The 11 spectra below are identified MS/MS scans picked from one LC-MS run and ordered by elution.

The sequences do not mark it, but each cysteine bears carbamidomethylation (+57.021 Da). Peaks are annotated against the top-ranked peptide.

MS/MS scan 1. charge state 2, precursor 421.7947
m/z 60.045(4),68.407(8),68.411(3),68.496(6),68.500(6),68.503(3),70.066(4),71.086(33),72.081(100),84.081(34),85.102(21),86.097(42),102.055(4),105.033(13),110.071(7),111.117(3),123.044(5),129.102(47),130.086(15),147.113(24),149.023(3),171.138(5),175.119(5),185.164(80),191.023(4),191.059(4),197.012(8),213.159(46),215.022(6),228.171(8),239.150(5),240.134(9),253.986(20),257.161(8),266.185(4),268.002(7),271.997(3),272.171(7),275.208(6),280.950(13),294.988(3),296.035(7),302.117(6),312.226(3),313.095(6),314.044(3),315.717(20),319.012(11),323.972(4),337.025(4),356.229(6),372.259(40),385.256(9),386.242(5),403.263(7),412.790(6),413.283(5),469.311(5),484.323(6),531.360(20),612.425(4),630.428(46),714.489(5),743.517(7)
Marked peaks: y_1+ (147.113), y_2+ (275.208), y_3+ (403.263), y_4+ (531.360), y_4++ (266.185), y_5+ (630.428), y_5++ (315.717), y_6+ (743.517), y_6++ (372.259), b_2+ (213.159), b_3+ (312.226), y_1-H2O+ (129.102), y_1-NH3+ (130.086), y_3-H2O+ (385.256), y_3-NH3+ (386.242), a_2+ (185.164), precursor-H2O++ (412.790), precursor-NH3++ (413.283), int VK (228.171), int KQ (257.161), int VKQ (356.229), int LVKQ (469.311), int VKQK (484.323), imm. V (72.081), imm. K-NH3 (84.081), imm. L/I (86.097)
Interpretation: VLVKQKK (99%)
Intensity explained: 69%; Order not shown by the fragments: none

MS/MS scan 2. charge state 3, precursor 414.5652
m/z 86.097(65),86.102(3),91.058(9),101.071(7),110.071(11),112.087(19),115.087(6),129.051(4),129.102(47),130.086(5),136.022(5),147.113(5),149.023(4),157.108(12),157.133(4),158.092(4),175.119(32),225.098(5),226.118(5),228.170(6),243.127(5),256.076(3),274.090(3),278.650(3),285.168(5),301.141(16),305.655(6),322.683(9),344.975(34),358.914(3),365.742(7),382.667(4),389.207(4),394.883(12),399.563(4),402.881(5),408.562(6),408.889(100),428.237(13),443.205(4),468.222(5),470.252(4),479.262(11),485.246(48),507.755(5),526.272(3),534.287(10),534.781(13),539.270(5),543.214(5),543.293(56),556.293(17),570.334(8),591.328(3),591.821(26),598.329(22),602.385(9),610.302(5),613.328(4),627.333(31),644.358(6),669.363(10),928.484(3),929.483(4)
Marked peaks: y_1+ (175.119), y_5+ (644.358), y_5++ (322.683), y_8++ (479.262), y_9++ (543.293), b_2+ (285.168), b_4+ (485.246), b_4++ (243.127), b_5+ (598.329), b_6+ (669.363), b_9++ (534.287), y_1-H2O+ (157.108), y_1-NH3+ (158.092), y_3-NH3+ (428.237), y_4-NH3+ (556.293), y_4-NH3++ (278.650), y_5-NH3+ (627.333), y_9-NH3++ (534.781), b_4-NH3+ (468.222), a_5+ (570.334), precursor-H2O+++ (408.562), precursor-NH3+++ (408.889), imm. L/I (86.097), imm. Q (101.071), imm. R-NH3 (112.087)
Interpretation: RQEAIAQNRR (99%)
Intensity explained: 63%; Order not shown by the fragments: E3-A4, Q7-R9

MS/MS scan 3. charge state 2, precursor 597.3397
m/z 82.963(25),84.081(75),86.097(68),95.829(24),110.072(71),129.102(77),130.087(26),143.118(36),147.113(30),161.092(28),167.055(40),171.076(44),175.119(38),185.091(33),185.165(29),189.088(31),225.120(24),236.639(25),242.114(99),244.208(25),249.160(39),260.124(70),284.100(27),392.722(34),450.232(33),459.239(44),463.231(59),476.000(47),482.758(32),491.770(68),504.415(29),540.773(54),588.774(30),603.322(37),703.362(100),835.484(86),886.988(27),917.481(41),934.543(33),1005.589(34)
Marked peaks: y_1+ (147.113), y_8+ (835.484), y_9+ (934.543), y_10+ (1005.589), b_2+ (189.088), b_3+ (260.124), y_1-H2O+ (129.102), y_1-NH3+ (130.087), b_2-H2O+ (171.076), b_3-H2O+ (242.114), a_2+ (161.092), imm. K-NH3 (84.081), imm. L/I (86.097)
Interpretation: STAVTTSSAKIK (90%)
Intensity explained: 40%; Order not shown by the fragments: S1-T2, T5-I11

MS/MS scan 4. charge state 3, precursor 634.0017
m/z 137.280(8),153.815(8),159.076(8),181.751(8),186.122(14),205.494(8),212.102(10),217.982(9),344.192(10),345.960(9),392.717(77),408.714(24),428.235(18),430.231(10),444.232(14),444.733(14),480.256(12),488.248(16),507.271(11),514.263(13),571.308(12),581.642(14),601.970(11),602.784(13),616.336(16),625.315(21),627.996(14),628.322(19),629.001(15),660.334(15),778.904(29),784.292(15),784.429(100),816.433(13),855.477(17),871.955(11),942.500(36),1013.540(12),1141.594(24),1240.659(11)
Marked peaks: y_4+ (488.248), y_5+ (616.336), y_7+ (784.429), y_7++ (392.717), y_8+ (855.477), y_8++ (428.235), y_9+ (942.500), y_10+ (1013.540), y_10++ (507.271), y_12+ (1141.594), y_12++ (571.308), y_13+ (1240.659), y_16++ (778.904), b_2+ (159.076), b_4+ (344.192), b_7+ (660.334), b_9+ (816.433), b_9++ (408.714), b_10++ (444.232), b_6-H2O+ (514.263), precursor-H2O+++ (627.996), precursor-NH3+++ (628.322), int GK (186.122), b_10++ M+1 (444.733)
Interpretation: ASGKTSQVGAASAPAKESPR (99%)
Intensity explained: 75%; Order not shown by the fragments: A1-S2, G3-K4, T5-Q7, P14-A15, E17-R20

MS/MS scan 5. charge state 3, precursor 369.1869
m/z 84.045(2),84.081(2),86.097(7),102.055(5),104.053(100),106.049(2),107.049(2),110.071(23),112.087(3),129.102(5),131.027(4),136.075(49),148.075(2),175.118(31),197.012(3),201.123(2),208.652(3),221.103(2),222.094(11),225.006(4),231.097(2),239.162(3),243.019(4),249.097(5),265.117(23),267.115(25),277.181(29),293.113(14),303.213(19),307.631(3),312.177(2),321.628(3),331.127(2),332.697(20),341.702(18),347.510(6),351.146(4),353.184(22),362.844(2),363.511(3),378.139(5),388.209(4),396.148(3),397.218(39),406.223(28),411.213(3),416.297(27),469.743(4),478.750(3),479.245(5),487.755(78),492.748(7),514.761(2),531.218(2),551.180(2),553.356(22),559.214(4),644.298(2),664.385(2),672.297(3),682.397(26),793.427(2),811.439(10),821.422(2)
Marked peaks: y_1+ (175.118), y_2+ (303.213), y_3+ (416.297), y_3++ (208.652), y_4+ (553.356), y_4++ (277.181), y_5+ (682.397), y_5++ (341.702), y_6+ (811.439), y_6++ (406.223), y_7++ (487.755), y_5-H2O+ (664.385), y_5-H2O++ (332.697), y_6-H2O+ (793.427), y_6-H2O++ (397.218), y_7-H2O++ (478.750), y_7-NH3++ (479.245), a_2+ (267.115), precursor-NH3+++ (363.511), int YE-CO (265.117), int YE (293.113), int EEH-H2O (378.139), int EEH (396.148), int YEEH (559.214), imm. E-H2O (84.045), imm. K-NH3 (84.081), imm. L/I (86.097), imm. E (102.055), imm. M (104.053), imm. H (110.071), imm. R-NH3 (112.087), imm. Y (136.075)
Interpretation: MYEEHLKR (99%)
Intensity explained: 83%; Order not shown by the fragments: none

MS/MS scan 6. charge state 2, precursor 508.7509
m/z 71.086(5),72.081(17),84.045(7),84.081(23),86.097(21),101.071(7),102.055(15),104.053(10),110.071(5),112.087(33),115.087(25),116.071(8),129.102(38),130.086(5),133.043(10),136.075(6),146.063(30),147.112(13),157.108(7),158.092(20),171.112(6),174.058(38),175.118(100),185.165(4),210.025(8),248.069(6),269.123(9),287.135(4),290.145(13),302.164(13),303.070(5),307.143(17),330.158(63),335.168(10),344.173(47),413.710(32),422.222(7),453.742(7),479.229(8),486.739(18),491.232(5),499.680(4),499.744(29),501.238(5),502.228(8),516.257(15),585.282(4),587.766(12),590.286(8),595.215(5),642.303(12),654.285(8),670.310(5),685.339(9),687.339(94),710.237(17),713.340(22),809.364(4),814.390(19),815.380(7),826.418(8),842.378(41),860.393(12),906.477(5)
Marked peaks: y_1+ (175.118), y_6+ (590.286), y_7+ (687.339), y_7++ (344.173), y_8++ (422.222), b_1+ (174.058), b_2+ (330.158), b_5+ (585.282), b_6+ (642.303), b_7+ (713.340), b_8+ (842.378), y_1-H2O+ (157.108), y_1-NH3+ (158.092), y_2-NH3+ (287.135), y_7-NH3+ (670.310), y_7-H2O++ (335.168), y_8-NH3+ (826.418), y_8-NH3++ (413.710), a_1+ (146.063), a_2+ (302.164), a_7+ (685.339), precursor-H2O++ (499.744), imm. E-H2O (84.045), imm. E (102.055), imm. M (104.053), imm. R-NH3 (112.087)
Interpretation: [+42.0106]-MRPGTGAER (99%)
Intensity explained: 62%; Order not shown by the fragments: G4-T5

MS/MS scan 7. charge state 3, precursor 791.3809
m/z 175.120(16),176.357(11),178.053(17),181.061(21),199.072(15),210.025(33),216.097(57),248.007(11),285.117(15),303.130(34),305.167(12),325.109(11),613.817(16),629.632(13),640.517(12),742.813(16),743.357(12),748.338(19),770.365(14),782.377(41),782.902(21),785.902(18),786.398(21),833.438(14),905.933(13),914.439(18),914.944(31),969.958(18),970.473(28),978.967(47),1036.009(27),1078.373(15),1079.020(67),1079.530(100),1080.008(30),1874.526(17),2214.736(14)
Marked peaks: y_7+ (833.438), y_10++ (613.817), y_13++ (785.902), y_15++ (914.439), y_16++ (978.967), y_18++ (1079.020), b_2+ (216.097), b_3+ (303.130), b_13++ (770.365), y_15-NH3++ (905.933), y_16-H2O++ (969.958), y_16-NH3++ (970.473), b_2-NH3+ (199.072), b_3-H2O+ (285.117), y_13++ M+1 (786.398), y_15++ M+1 (914.944), y_18++ M+1 (1079.530)
Interpretation: SQSIEQESQEKQHKNKDETV (90%)
Intensity explained: 59%; Order not shown by the fragments: S1-Q2, Q6-E7, S8-E10, K11-H13, K14-V20

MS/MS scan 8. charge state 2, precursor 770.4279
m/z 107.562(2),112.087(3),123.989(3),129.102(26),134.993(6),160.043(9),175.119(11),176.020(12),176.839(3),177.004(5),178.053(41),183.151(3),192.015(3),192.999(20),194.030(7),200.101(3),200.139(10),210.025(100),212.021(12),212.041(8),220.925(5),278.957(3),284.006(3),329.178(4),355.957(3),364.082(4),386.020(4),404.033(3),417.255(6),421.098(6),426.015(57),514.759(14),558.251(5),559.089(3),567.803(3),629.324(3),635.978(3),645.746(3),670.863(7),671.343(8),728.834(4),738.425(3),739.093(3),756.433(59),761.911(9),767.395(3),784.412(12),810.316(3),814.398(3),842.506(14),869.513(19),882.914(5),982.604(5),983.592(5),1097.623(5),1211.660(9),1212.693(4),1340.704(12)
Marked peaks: y_1+ (175.119), y_3+ (417.255), y_6+ (756.433), y_7+ (869.513), y_8+ (982.604), y_9+ (1097.623), y_10+ (1211.660), y_11+ (1340.704), y_11++ (670.863), b_2+ (200.139), b_3+ (329.178), b_5+ (558.251), b_6+ (671.343), b_7+ (784.412), y_6-H2O+ (738.425), b_7-NH3+ (767.395), precursor-NH3++ (761.911), imm. R-NH3 (112.087)
Interpretation: AKENDLLPLEKNR (99%)
Intensity explained: 31%; Order not shown by the fragments: A1-K2, P8-E10, K11-N12

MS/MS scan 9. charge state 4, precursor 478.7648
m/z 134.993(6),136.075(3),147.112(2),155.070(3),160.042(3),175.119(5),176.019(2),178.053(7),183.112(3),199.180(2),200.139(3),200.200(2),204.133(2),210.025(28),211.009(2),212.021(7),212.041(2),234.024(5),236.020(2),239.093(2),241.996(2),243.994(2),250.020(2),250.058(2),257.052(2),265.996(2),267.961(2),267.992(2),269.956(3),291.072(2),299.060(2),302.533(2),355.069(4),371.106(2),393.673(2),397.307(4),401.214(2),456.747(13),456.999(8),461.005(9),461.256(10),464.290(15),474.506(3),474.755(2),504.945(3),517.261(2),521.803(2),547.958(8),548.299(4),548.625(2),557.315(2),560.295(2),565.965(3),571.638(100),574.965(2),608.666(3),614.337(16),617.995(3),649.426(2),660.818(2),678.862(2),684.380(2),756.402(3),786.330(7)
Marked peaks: y_1+ (175.119), y_7++ (464.290), y_8++ (521.803), y_9++ (557.315), y_10++ (614.337), y_11++ (678.862), y_12+++ (504.945), y_13+++ (547.958), y_14+++ (571.638), y_15++++ (461.005), b_2+ (200.139), b_12++ (684.380), b_2-NH3+ (183.112), precursor-NH3++++ (474.506), y_15++++ M+1 (461.256), precursor-NH3++++ M+1 (474.755)
Interpretation: AKAERENADIIREQIR (99%)
Intensity explained: 52%; Order not shown by the fragments: I10-R12, E13-I15

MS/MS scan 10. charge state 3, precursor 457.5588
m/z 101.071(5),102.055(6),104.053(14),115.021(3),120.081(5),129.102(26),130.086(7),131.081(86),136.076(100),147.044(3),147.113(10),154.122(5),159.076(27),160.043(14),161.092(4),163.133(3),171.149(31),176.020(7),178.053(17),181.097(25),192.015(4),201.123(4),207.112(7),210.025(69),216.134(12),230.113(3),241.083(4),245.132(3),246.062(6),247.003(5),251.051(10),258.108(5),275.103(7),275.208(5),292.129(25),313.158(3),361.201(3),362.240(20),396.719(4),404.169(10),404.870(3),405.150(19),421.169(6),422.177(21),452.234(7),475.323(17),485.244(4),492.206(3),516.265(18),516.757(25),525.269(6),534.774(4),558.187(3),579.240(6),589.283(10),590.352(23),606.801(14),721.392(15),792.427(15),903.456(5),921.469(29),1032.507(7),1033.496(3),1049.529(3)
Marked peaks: y_1+ (147.113), y_2+ (275.208), y_3+ (362.240), y_4+ (475.323), y_5+ (590.352), y_6+ (721.392), y_6++ (361.201), y_7+ (792.427), y_7++ (396.719), y_8+ (921.469), y_9+ (1049.529), y_9++ (525.269), y_10++ (606.801), y_10+++ (404.870), b_2+ (159.076), b_5+ (579.240), y_1-H2O+ (129.102), y_1-NH3+ (130.086), y_8-H2O+ (903.456), y_8-H2O++ (452.234), y_9-NH3+ (1032.507), y_9-H2O++ (516.265), y_9-NH3++ (516.757), a_2+ (131.081), int IS (201.123), int SK (216.134), int QE-CO (230.113), int QE (258.108), int YQ (292.129), int YQE (421.169), int AYQE (492.206), imm. Q (101.071), imm. E (102.055), imm. M (104.053), imm. Y (136.076)
Interpretation: SAYQEAMDISKK (99%)
Intensity explained: 65%; Order not shown by the fragments: S1-A2

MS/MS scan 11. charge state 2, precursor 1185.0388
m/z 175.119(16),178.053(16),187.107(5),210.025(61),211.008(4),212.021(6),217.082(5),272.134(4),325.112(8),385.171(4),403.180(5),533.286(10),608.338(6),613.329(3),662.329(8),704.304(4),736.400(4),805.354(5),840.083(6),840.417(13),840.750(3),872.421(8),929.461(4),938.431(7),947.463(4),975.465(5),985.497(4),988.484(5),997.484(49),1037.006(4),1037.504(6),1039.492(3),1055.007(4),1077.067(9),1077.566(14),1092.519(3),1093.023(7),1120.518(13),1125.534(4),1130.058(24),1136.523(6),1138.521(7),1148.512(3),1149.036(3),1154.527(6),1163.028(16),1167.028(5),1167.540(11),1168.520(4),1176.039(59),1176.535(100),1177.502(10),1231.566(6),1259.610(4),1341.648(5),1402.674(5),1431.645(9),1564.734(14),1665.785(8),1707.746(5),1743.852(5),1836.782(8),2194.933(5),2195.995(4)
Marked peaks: y_1+ (175.119), y_4+ (533.286), y_5+ (662.329), y_7+ (938.431), y_9+ (1138.521), y_13+ (1564.734), y_14+ (1665.785), y_17++ (997.484), y_18++ (1055.007), y_19++ (1120.518), b_6+ (704.304), b_7+ (805.354), b_11+ (1231.566), b_13+ (1431.645), b_15+ (1707.746), b_16+ (1836.782), b_19+ (2194.933), y_2-NH3+ (272.134), y_3-NH3+ (403.180), y_17-H2O++ (988.484), precursor-H2O++ (1176.039), precursor-NH3++ (1176.535), int DT (217.082)
Interpretation: EMDTARTPLSEAEFEEIMNR (99%)
Intensity explained: 52%; Order not shown by the fragments: T4-R6, P8-E11, A12-E13, F14-E15, I17-N19

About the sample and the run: The study covers Homo sapiens and Mus musculus. The proteins underwent trypsin digestion. For these measurements the instrument was Q Exactive.